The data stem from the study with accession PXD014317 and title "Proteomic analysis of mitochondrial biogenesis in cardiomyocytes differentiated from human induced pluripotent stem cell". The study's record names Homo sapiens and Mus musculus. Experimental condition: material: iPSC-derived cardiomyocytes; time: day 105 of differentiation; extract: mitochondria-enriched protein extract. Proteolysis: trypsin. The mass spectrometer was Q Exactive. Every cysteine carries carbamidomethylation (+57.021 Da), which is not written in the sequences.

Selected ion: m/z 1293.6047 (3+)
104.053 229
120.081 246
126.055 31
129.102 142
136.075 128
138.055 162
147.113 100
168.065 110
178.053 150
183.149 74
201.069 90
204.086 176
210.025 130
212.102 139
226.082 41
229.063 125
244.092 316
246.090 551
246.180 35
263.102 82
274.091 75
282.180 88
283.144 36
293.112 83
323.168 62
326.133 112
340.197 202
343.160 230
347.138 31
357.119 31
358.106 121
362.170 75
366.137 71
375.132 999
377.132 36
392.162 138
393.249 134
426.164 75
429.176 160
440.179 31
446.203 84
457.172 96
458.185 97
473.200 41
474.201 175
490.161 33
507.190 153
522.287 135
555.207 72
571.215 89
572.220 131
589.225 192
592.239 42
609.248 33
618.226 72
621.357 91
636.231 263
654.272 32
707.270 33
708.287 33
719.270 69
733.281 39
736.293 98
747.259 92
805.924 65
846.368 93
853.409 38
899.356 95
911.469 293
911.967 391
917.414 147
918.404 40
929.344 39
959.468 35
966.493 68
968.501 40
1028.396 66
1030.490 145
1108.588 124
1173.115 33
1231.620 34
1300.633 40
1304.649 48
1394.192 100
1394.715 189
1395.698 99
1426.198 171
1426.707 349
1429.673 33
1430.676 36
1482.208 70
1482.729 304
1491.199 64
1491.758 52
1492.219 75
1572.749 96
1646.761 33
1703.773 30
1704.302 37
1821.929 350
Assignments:
147.113: y1
246.180: y2
393.249: y3
522.287: y4
621.357: y5
1482.729: y12
805.924: y13^2
1821.929: y15
911.469: y15^2
1108.588: y19^2
1173.115: y20^2
1426.198: y24^2
246.090: b2
375.132: b3
474.201: b4
589.225: b5
736.293: b6
899.356: b7
1028.396: b8
129.102: y1-H2O
1482.208: y25-NH3^2
229.063: b2-NH3
357.119: b3-H2O
358.106: b3-NH3
457.172: b4-NH3
571.215: b5-H2O
719.270: b6-NH3
347.138: a3
446.203: a4
212.102: int(PN)
226.082: int(NE-H2O)
244.092: int(NE)
263.102: int(DF)
282.180: int(PIA)
293.112: int(YE)
340.197: int(PNK)
343.160: int(NEV)
362.170: int(VDF)
392.162: int(PFM[Oxidation])
426.164: int(DFY)
440.179: int(FYE)
458.185: int(NEVD)
507.190: int(PFM[Oxidation]D)
555.207: int(DFYE)
636.231: int(PFM[Oxidation]DE)
733.281: int(PFM[Oxidation]DEP)
104.053: imm M
120.081: imm F
136.075: imm Y
911.967: y15^2 13C
1426.707: y24^2 13C
Match: MNEVDFYEPFM[Oxidation]DEPIAIPNKPYTEEELVEFVK
ID confidence: 99%
Mods: oxidation on M11; Formula: C178H260N36O57S2; Monoisotopic mass: 3877.7994 Da; Precursor mass error: -1.8 ppm; Share of listed intensity explained: 70%; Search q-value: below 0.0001; Source protein: Calsequestrin-2 (CASQ2, O14958); Species: Homo sapiens; Observed mass: 3877.792 Da; Stretches of unproven order: M1-N2, P9-D12, P14-I17, P18-N19, P21-L27